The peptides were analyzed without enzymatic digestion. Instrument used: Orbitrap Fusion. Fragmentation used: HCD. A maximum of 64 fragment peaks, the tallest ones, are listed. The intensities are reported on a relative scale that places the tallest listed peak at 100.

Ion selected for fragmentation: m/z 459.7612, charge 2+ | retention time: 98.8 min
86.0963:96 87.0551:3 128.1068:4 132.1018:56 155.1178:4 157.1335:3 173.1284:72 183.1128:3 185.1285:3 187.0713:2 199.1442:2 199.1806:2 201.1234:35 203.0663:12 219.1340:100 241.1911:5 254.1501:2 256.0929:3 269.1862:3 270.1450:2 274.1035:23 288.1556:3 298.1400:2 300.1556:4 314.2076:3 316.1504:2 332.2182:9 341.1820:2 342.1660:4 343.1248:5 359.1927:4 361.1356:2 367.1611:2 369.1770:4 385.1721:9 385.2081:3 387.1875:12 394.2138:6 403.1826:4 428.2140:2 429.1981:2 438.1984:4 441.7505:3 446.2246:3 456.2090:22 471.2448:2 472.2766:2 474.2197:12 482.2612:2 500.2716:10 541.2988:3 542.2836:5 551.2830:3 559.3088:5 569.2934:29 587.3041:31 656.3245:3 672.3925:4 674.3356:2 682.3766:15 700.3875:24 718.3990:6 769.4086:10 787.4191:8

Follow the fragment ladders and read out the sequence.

The neutral mass is 917.508 Da for the 2+ precursor at m/z 459.7612.

y ladder from the C-terminus, baseline water + proton = 19.018:
y1 132.1018: +113.0840 = L/I
y2 219.1340: +87.0322 = S
y3 332.2182: +113.0842 = L/I
y? 718.3990: +386.1808 = a gap (residues unknown)
Gap from the last y ion to MH+: 200.12 = tentatively L/I + S, or T + V, order unknown

b series, N-terminal residue first, counted from a proton (1.007):
b2 201.1234: +200.1161 = tentatively L/I + S, or T + V, order unknown
b3 288.1556: +87.0322 = S
b4 403.1826: +115.0270 = D
b5 474.2197: +71.0371 = A
b6 587.3041: +113.0844 = L/I
b7 700.3875: +113.0834 = L/I
b8 787.4191: +87.0316 = S
Remaining mass between the last b ion and MH+ - H2O: 113.09 = L/I

What the steps support is {200.1161}SDALLSL; they leave the rest open. Leu and Ile weigh the same, so both are written L.

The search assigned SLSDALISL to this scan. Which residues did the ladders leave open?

200.1161: SL, 200.116 by calculation
Total: 917.507 Da calculated, 917.508 Da from the precursor.

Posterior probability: 99%
Ions assigned:
| m/z | ion |
|---|---|
| 219.1340 | y2 |
| 86.0963 | Imm-L/I |
| 173.1284 | a2 |
| 132.1018 | y1 |
| 201.1234 | b2 |
| 587.3041 | b6 |
| 569.2934 | b6-18 |
| 700.3875 | b7 |
| 274.1035 | int. SDA |
| 456.2090 | b5-18 |
| 682.3766 | b7-18 |
| 387.1875 | int. LSDA |
| 474.2197 | b5 |
| 203.0663 | int. SD |
| 769.4086 | b8-18 |
| 385.1721 | b4-18 |
| 332.2182 | y3 |
| 787.4191 | b8 |
| 718.3990 | y7 |
| 559.3088 | a6 |
| 403.1826 | b4 |
| 672.3925 | a7 |
| 300.1556 | int. DAL |
| 185.1285 | int. AL |
| 183.1128 | b2-18 |
| 288.1556 | b3 |
| 446.2246 | a5 |
| 157.1335 | int. AL-28 |
| 314.2076 | y3-18 |
| 256.0929 | int. SDA-18 |
| 187.0713 | int. DA |
| 316.1504 | int. LSD |
| 270.1450 | b3-18 |
| 298.1400 | int. LSD-18 |